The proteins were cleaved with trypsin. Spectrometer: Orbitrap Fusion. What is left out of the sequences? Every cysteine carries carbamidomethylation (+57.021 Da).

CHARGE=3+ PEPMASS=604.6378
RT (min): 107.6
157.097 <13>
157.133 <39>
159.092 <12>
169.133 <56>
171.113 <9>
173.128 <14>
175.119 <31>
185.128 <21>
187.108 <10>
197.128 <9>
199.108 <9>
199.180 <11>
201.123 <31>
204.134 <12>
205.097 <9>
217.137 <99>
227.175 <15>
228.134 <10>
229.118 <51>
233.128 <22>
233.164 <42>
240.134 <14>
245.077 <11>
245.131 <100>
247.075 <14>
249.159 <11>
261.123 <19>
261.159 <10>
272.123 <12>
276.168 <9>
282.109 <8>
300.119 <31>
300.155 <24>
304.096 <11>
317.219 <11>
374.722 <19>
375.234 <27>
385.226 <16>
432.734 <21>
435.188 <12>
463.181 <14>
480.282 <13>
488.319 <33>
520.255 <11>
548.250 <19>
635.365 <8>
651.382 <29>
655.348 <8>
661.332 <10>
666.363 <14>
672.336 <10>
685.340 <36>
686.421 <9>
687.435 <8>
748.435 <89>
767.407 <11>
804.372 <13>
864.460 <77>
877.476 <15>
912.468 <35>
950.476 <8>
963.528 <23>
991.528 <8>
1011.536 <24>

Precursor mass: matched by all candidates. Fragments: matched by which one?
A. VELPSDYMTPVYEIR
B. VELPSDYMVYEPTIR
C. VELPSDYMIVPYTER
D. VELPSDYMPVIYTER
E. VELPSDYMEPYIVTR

Best fit: E

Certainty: 90%
Peak assignments: y1 at 175.119, a2 at 201.123, b2 at 229.118, y2 at 276.168, internal PSD-H2O at 282.109, internal PSD at 300.119, y6++ at 374.722, y3 at 375.234, internal PSDY at 463.181, y4 at 488.319, y5 at 651.382, y6 at 748.435, b7 at 804.372, y7 at 877.476